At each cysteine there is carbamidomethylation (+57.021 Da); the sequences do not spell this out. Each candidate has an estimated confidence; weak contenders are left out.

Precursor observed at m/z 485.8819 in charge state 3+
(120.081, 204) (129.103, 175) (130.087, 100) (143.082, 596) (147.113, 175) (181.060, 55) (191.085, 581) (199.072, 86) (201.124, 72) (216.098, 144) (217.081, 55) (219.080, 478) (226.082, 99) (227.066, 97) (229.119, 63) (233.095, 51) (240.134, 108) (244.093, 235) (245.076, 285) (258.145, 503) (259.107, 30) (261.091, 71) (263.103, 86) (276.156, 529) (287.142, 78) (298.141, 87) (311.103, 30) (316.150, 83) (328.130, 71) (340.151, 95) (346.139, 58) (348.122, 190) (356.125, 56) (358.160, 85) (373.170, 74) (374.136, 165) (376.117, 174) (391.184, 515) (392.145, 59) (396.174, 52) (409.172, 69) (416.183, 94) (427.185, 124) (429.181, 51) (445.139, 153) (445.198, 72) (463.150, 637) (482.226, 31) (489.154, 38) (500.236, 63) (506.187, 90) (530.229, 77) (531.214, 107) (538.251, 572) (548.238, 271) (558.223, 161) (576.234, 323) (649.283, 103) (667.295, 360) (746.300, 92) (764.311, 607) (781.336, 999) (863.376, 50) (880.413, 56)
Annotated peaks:
147.113	y1
276.156	y2
391.184	y3
538.251	y4
667.295	y5
781.336	y6
880.413	y7
219.080	b2
348.122	b3
463.150	b4
576.234	b5
129.103	y1-H2O
130.087	y1-NH3
258.145	y2-H2O
373.170	y3-H2O
649.283	y5-H2O
764.311	y6-NH3
863.376	y7-NH3
445.139	b4-H2O
558.223	b5-H2O
191.085	a2
548.238	a5
201.124	internal-DL-CO
216.098	internal-NE-CO
217.081	internal-ED-CO
226.082	internal-NE-H2O
227.066	internal-ED-H2O
229.119	internal-DL
233.095	internal-ME-CO
244.093	internal-NE
245.076	internal-ED
261.091	internal-ME
263.103	internal-FD
340.151	internal-EDL-H2O
358.160	internal-EDL
374.136	internal-EFD-H2O
376.117	internal-MED
392.145	internal-EFD
506.187	internal-NEFD
120.081	imm F
Call: SMEDLVNEFDEK
Certainty: 99%
Theoretical neutral mass: 1454.6235 Da; Error: +0.2 ppm; Share of listed intensity explained: 82%; From protein: Fasciculation and elongation protein zeta-1 (FEZ1, Q99689); Protein positions: 58-69; Species: Homo sapiens; Neutral mass: 1454.624 Da; Order not fixed by the main ion series: S1-M2

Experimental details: The analysed material came from Homo sapiens. Protease used: trypsin. For these spectra the fragmentation method was HCD.